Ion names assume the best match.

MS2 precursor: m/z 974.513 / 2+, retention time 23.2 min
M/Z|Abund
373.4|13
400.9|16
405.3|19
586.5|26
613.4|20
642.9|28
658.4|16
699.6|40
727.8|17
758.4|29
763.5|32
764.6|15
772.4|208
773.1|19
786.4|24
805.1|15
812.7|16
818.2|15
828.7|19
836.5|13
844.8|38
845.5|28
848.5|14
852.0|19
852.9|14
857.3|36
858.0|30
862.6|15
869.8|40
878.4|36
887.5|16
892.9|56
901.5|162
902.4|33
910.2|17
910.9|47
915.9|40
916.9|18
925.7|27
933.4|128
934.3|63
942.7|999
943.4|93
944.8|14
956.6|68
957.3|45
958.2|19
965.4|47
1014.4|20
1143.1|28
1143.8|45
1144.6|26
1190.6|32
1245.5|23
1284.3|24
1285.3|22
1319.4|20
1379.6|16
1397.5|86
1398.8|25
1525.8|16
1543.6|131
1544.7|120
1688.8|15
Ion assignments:
758.4,y6+
1143.8,y9+ +EQK
1543.6,y13+
772.4,y13++
1190.6,b11+
1688.8,b15+
901.5,b16++ +L
613.4,y5-NH3+
763.5,y13-H2O++
1144.6,y9+ M+1
1544.7,y13+ M+1
Ranked matches:
1. SM[Oxidation]GLPTSDEQKKQEILK | 99%
Modifications: oxidation on M2 | Intensity explained: 24% | Bonds covered: 5 of 16 | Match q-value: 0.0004 | Protein match: Nuclear migration protein nudC (NUDC, Q9Y266) | Location: 298-314 | Protein's organism: Homo sapiens

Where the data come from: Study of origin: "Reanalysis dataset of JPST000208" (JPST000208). The sample analysed here came from Homo sapiens. SILAC-labelled cell lysates (SW480 light, SW620 heavy) mixed, digested, separated by strong cation exchange fractionation followed by reversed-phase nanoLC-MS/MS with CID on an LTQ Orbitrap Velos. Sample details: material: cultured cells; health: colorectal cancer; mixed cell lines: SW480 (non-metastatic) and SW620 (metastatic). The digest was prepared with trypsin. Analysis was carried out on LTQ Orbitrap Velos. Low-resolution MS/MS; allow 0.5 m/z on fragment masses.